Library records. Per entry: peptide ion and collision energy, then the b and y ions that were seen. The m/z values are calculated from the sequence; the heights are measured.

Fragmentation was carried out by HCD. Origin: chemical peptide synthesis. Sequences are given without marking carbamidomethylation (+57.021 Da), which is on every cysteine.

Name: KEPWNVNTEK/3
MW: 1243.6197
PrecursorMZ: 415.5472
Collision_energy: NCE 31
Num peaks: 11
147.113 53 y1
258.145 41 b2
271.142 19 b4^2+
276.155 28 y2
355.198 16 b3
377.203 46 y3
491.246 100 y4
541.277 26 b4
590.314 54 y5
655.320 39 b5
704.357 17 y6

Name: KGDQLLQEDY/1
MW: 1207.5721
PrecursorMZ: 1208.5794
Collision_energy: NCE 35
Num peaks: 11
182.081 14 y1
186.124 9 b2
297.108 10 y2
301.151 40 b3
429.209 36 b4
542.293 98 b5
554.209 11 y4
655.377 100 b6
783.436 47 b7
912.479 24 b8
1027.505 43 b9

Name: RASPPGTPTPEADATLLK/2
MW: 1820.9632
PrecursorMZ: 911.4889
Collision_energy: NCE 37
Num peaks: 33
147.113 39 y1
228.146 5 b2
260.197 39 y2
315.178 22 b3
373.281 13 y3
412.230 1 b4
433.230 5 b9^2+
474.329 10 y4
481.756 2 b10^2+
509.283 2 b5
545.366 12 y5
546.278 7 b11^2+
566.305 9 b6
581.796 7 b12^2+
660.393 3 y6
667.352 67 b7
674.828 10 b14^2+
725.352 8 b15^2+
731.430 3 y7
754.404 2 y15^2+
764.405 1 b8
838.436 6 b17^2+
865.453 100 b9
957.525 6 y9
1091.548 28 b11
1155.626 4 y11
1162.585 13 b12
1277.612 44 b13
1348.649 8 b14
1410.747 1 y14
1449.697 17 b15
1562.781 9 b16
1675.865 2 b17

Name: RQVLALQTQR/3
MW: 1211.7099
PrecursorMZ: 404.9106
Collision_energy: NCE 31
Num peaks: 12
175.119 39 y1
249.163 7 b4^2+
285.167 11 b2
303.178 11 y2
384.235 43 b3
404.225 79 y3
497.319 36 b4
532.284 51 y4
568.357 100 b5
645.368 18 y5
681.441 11 b6
716.405 17 y6

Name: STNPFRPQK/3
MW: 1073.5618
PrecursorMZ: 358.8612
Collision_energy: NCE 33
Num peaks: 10
147.113 58 y1
189.087 22 b2
275.171 5 y2
338.200 8 y5^2+
372.224 25 y3
386.727 85 y6^2+
443.748 5 y7^2+
528.325 43 y4
675.394 100 y5
772.446 71 y6

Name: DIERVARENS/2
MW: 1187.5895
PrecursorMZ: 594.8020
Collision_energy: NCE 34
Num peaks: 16
106.050 4 y1
220.093 3 y2
229.118 11 b2
349.135 1 y3
416.225 28 y7^2+
420.738 9 b7^2+
480.746 6 y8^2+
485.259 13 b8^2+
505.237 30 y4
514.262 6 b4
537.289 100 y9^2+
542.281 21 b9^2+
576.274 10 y5
613.330 3 b5
675.342 9 y6
684.367 4 b6

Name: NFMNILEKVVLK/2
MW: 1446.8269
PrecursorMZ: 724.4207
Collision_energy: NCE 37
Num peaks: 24
147.113 46 y1
260.197 39 y2
262.119 100 b2
359.265 26 y3
393.159 63 b3
414.781 1 y7^2+
458.334 22 y4
471.323 4 y8^2+
507.202 23 b4
528.345 4 y9^2+
586.429 25 y5
593.865 6 y10^2+
620.286 19 b5
667.399 2 y11^2+
715.471 24 y6
733.370 5 b6
828.555 42 y7
862.413 5 b7
941.639 17 y8
990.508 2 b8
1055.682 24 y9
1089.576 10 b9
1186.723 18 y10
1188.645 4 b10

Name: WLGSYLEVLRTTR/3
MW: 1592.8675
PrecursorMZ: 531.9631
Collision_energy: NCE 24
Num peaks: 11
175.119 1 y1
300.171 8 b2
357.192 1 b3
373.238 1 y6^2+
437.759 1 y7^2+
444.224 1 b4
494.301 3 y8^2+
575.833 3 y9^2+
619.349 7 y10^2+
647.859 100 y11^2+
704.401 21 y12^2+

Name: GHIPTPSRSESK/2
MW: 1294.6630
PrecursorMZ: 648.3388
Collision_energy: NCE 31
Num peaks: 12
147.113 1 y1
195.088 76 b2
234.145 2 y2
308.172 59 b3
405.224 1 b4
494.757 4 y9^2+
551.299 4 y10^2+
790.405 4 y7
891.453 2 y8
988.506 100 y9
1062.533 2 b10
1101.590 9 y10

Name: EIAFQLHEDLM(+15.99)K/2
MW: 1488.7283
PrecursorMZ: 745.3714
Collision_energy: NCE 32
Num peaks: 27
147.113 51 y1
243.134 100 b2
294.148 40 y2
314.171 65 b3
394.684 5 y6^2+
407.232 32 y3
451.226 6 y7^2+
461.239 13 b4
515.255 7 y8^2+
522.259 29 y4
542.259 2 b9^2+
588.790 39 y9^2+
589.298 24 b5
624.308 54 y10^2+
651.302 35 y5
680.850 7 y11^2+
702.382 8 b6
788.361 85 y6
839.441 10 b7
901.445 56 y7
968.484 8 b8
1029.503 24 y8
1083.510 23 b9
1176.572 25 y9
1196.595 14 b10
1247.609 33 y10
1343.630 6 b11